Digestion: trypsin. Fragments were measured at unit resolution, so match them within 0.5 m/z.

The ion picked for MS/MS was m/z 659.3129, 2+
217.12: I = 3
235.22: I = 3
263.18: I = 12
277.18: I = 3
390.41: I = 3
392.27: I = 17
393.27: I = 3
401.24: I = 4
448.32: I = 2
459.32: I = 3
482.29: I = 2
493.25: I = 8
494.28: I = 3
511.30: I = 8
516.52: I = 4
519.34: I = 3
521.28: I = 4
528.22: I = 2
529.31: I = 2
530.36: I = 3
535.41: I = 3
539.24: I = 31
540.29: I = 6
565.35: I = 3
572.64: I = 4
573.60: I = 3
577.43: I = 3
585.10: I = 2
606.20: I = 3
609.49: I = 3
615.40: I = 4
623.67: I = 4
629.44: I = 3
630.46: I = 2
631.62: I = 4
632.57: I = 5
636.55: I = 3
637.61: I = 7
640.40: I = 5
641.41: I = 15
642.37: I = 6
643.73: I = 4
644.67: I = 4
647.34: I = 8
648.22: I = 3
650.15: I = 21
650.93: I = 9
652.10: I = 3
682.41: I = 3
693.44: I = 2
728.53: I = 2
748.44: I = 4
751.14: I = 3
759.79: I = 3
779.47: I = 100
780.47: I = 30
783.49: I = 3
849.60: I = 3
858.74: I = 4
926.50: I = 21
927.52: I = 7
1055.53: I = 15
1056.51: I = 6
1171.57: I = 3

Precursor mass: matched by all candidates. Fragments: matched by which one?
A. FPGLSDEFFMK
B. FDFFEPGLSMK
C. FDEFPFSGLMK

(C)

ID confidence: confident, 99%
Annotated peaks:
- y4, 448.32
- y5, 535.41
- y6, 682.41
- y7, 779.47
- y8, 926.50
- y9, 1055.53
- b2, 263.18
- b3, 392.27
- b4, 539.24
- b6, 783.49
- b10, 1171.57
- b4-H2O, 521.28
- a2, 235.22
- a4, 511.30
- p-H2O++, 650.15
- b3 M+1, 393.27
- b4 M+1, 540.29
- y7 M+1, 780.47
- y9 M+1, 1056.51